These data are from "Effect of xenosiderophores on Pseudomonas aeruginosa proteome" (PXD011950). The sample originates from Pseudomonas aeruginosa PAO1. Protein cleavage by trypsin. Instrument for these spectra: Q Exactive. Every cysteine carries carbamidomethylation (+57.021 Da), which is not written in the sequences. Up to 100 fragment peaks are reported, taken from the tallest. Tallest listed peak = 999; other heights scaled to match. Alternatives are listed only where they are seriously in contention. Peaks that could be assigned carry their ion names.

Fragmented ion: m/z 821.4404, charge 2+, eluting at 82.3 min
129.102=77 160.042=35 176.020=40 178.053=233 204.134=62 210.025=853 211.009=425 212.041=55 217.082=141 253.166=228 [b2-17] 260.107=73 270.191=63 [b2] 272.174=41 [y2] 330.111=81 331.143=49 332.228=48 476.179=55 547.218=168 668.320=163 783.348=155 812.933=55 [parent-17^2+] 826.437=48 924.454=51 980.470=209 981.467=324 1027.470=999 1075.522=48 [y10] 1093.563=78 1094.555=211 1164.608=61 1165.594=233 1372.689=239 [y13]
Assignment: LRPSLGETSGIVCPR (60%)
Measured neutral mass: 1640.866 Da